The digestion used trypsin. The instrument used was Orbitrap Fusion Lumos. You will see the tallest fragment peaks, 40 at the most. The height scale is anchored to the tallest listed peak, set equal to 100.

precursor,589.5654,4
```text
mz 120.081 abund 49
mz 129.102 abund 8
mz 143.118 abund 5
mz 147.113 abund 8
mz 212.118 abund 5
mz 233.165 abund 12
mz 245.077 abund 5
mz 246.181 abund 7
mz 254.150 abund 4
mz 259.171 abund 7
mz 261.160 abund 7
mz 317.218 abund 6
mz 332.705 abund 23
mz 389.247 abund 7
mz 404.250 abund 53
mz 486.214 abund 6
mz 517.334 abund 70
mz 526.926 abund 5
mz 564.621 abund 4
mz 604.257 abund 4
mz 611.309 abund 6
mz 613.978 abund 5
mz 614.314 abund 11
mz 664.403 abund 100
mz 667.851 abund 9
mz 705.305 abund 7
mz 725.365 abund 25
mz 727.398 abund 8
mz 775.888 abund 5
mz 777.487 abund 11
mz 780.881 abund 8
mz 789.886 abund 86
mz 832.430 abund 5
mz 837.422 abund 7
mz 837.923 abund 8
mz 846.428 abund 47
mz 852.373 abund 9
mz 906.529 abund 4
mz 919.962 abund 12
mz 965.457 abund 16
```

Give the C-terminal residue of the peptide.
Lysine, i.e. K.

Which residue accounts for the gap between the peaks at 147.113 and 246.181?
Gap of 99.068 observed, consistent with residue mass 99.068 for valine (V).

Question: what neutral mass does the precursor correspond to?
Taking the proton mass 1.00728 off the m/z and then multiplying by 4 gives 2354.232 Da.

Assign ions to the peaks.
immonium F (120.081), y1-H2O (129.102), y1 (147.113), internal FL-CO (233.165), internal DE (245.077), y2 (246.181), y5++ (259.171), internal FL (261.160), y3 (317.218), y6++ (332.705), y7++ (389.247), y4 (404.250), y5 (517.334), b14+++ (526.926), b15+++ (564.621), b6 (604.257), b11++ (611.309), y6 (664.403), b12++ (667.851), b7 (705.305), b13++ (725.365), y7 (777.487), b14-H2O++ (780.881), b14++ (789.886), b15-H2O++ (837.422), b15-H2O++ iso1 (837.923), b15++ (846.428), b8 (852.373), y8 (906.529), b16++ (919.962), b9 (965.457)

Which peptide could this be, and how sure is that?
GSTDKDTFLKQIDELFLSAVK (firm, 99%)